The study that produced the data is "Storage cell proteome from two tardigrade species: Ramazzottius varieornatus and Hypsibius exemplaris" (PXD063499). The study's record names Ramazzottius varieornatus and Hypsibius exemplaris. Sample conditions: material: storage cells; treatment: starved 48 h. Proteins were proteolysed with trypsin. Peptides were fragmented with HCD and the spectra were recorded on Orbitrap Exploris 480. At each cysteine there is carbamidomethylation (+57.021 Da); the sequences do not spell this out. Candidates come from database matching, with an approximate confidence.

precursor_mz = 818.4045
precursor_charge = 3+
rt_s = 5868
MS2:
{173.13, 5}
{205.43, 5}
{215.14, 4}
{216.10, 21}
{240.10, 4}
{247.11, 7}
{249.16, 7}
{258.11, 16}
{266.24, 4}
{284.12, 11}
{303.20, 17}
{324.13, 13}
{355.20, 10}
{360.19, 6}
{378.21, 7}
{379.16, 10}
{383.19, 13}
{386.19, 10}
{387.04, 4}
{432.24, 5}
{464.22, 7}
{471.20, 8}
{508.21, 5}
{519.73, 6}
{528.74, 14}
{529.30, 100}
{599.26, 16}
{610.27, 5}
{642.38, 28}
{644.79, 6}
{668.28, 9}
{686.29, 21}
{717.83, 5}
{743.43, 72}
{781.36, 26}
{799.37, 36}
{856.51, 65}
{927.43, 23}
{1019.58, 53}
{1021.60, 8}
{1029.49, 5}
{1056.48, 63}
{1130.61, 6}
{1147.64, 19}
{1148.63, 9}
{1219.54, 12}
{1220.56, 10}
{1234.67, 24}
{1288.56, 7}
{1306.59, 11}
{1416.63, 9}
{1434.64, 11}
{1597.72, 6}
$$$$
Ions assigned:
- 303.20: y(3) +GVK
- 432.24: y(4) +E
- 529.30: y(5) +P
- 642.38: y(6) +L
- 743.43: y(7) +T
- 856.51: y(8) +L
- 1019.58: y(9) +Y
- 1147.64: y(10) +Q
- 1234.67: y(11) +S
- 324.13: b(3) +GEH
- 471.20: b(4) +F
- 599.26: b(5) +Q
- 686.29: b(6) +S
- 799.37: b(7) +I
- 927.43: b(8) +Q
- 464.22: b(8)²⁺
- 1056.48: b(9) +E
- 528.74: b(9)²⁺
- 1219.54: b(10) +Y
- 610.27: b(10)²⁺
- 1434.64: b(12) +SQ
- 717.83: b(12)²⁺
- 1597.72: b(13) +Y
- 1130.61: y(10)-NH3
- 668.28: b(6)-H2O
- 781.36: b(7)-H2O
- 519.73: b(9)-H2O²⁺
- 1288.56: b(11)-H2O
- 644.79: b(11)-H2O²⁺
- 1416.63: b(12)-H2O
- 215.14: int. LT
- 216.10: int. QS
- 240.10: int. QE-H2O
- 258.11: int. QE
- 284.12: int. PEG
- 360.19: int. YLT-H2O
- 378.21: int. YLT
- 379.16: int. YSQ
- 383.19: int. PEGV
Match: GEHFQSIQEYSQYLTLPEGVK (confidence 99%)
Theoretical neutral mass: 2452.1911 Da; Precursor error: +0.3 ppm; Measured neutral mass: 2452.192 Da